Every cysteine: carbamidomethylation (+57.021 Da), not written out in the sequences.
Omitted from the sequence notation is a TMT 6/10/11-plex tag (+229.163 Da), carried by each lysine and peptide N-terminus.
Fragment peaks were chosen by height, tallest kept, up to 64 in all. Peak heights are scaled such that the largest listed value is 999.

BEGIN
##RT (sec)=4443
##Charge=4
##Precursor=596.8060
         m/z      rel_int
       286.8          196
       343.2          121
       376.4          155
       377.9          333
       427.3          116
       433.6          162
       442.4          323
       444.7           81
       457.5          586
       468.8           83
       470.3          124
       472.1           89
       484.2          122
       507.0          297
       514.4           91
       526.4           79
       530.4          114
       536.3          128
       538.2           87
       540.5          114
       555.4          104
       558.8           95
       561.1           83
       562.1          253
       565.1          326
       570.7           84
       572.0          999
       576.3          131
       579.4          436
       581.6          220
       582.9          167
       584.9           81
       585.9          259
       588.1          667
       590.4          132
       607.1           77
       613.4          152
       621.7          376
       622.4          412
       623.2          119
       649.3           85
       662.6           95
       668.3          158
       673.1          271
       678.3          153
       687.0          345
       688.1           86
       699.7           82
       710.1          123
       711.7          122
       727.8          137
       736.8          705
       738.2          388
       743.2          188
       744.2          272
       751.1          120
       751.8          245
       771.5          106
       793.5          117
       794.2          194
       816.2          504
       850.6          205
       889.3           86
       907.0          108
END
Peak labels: 607.1 = y4, 377.9 = y5++, 442.4 = y6++, 621.7 = y9++, 850.6 = y13++, 907.0 = y14++, 286.8 = b3++, 343.2 = b4++, 457.5 = b6++, 514.4 = b7++, 572.0 = b8++, 687.0 = b10++, 816.2 = b12++, 590.4 = y4-NH3, 555.4 = b3-NH3
Likeliest peptide: RGEIIDNDTEEEFYLRR - confident, 99%
Elemental formula: C100[13C]4H163N28[15N]O35; Monoisotopic mass: 2383.1971 Da; Mass error: -0.9 ppm; Explained intensity: 33%; Source protein: Beta-catenin-like protein 1 (CTNNBL1, Q8WYA6); Position in protein: 469-485; Protein's organism: Homo sapiens

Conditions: The sample was obtained from Homo sapiens. Conditions of this sample: run type: fraction series; material: hiPSC-derived pancreatic endocrine cells and adult pancreatic islets (mixed in TMT pool); extract: basic pH reversed-phase peptide fraction. Peptides were generated by digestion with trypsin. Run on Orbitrap Fusion, fragmented with CID. Fragments were measured at unit resolution, so match them within 0.5 m/z.